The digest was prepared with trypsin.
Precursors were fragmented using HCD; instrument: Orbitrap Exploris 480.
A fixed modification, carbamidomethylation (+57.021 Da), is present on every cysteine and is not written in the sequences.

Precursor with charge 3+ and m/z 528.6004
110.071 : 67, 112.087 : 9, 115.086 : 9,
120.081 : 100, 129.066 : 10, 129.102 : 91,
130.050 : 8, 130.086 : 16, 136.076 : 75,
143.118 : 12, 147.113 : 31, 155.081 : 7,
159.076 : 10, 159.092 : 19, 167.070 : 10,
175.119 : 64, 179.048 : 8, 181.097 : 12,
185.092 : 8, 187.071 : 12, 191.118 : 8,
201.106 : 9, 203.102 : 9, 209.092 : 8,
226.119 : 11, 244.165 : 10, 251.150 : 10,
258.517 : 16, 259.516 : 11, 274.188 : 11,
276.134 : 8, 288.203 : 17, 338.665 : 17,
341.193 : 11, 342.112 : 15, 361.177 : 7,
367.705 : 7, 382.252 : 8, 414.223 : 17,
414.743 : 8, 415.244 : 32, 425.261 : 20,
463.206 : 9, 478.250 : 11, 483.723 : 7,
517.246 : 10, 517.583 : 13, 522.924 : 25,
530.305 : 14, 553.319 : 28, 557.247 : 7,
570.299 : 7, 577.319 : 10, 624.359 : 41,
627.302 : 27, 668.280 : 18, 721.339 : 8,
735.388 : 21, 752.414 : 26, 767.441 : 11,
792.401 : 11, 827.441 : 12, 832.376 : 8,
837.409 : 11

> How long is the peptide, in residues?
12 amino acid residues.

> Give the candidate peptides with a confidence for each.
CRKEFQ(-nh3)QAQHLR [0.85]

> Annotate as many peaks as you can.
imm H at 110.07, imm R-NH3 at 112.09, imm F at 120.08, y1 at 175.12, y2 at 288.20, b5++ at 361.18, y3 at 425.26, p-NH3+++ at 522.92, y4 at 553.32, b4-NH3 at 557.25, y5 at 624.36, b5 at 721.34, y6-NH3 at 735.39, y6 at 752.41, p++ at 792.40, b6 at 832.38